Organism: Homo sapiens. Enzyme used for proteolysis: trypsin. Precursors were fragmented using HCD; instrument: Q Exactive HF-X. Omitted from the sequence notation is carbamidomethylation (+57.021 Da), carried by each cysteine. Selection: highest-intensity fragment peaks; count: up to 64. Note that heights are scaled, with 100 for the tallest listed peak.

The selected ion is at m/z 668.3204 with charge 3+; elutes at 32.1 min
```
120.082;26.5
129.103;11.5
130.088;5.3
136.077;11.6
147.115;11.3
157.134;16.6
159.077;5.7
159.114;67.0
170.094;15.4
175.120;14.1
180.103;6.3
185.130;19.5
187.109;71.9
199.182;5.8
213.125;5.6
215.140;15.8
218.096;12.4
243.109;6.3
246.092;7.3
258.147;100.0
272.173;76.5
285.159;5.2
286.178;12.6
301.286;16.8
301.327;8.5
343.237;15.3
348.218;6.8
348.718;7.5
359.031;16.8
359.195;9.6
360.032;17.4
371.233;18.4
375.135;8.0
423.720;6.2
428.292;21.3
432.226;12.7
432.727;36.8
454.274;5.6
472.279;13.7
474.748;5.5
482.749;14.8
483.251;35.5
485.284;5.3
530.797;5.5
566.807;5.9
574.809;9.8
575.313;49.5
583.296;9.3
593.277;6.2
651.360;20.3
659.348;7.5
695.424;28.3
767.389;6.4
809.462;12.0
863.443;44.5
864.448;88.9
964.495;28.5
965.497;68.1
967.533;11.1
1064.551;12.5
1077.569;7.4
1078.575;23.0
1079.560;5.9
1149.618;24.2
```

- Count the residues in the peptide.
  18 residues in total.

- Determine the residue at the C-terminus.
  Arginine, symbol R.

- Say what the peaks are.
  {"y1": 175.120, "a2": 218.096, "b2": 246.092, "y2": 272.173, "y6²⁺": 348.218, "y3": 371.233, "b3": 375.135, "y4": 485.284, "y6": 695.424, "y7": 809.462, "y9": 967.533}

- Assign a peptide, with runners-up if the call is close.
  * NMETGETCISANPLNVPR: near certain

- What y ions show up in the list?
  y1, y2, y3, y4, y6, y7 and y9.